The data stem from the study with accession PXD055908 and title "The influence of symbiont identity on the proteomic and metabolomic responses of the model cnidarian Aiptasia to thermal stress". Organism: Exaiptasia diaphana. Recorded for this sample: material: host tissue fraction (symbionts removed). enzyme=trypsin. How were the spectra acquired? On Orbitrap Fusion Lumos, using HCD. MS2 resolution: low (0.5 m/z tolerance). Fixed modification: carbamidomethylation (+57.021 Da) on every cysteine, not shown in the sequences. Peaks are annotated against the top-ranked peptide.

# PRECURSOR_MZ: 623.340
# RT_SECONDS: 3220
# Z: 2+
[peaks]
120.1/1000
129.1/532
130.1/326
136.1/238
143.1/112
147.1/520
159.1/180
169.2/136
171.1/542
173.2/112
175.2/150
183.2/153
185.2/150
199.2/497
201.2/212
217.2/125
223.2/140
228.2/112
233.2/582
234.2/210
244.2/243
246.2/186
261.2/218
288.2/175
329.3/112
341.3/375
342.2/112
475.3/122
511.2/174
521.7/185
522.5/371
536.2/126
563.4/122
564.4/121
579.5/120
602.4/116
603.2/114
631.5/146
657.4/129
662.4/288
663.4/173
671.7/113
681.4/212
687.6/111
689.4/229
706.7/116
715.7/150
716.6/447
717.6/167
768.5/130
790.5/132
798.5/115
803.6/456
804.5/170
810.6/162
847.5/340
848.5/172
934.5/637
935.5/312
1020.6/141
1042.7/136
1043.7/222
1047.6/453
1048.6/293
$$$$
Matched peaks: 175.2 is y1; 662.4 is y5; 790.5 is y7; 847.5 is y8; 934.5 is y9; 1047.6 is y10; 199.2 is b2; 681.4 is b8; 171.1 is a2; 120.1 is imm. F; 159.1 is imm. W; 848.5 is y8 13C; 935.5 is y9 13C; 1048.6 is y10 13C
Interpretation: VVLSGGAPWGFR
Posterior probability: 99%
PTMs: none
Bonds covered: 7 of 11
Residues whose order the peaks leave open: G6-A7, W9-F11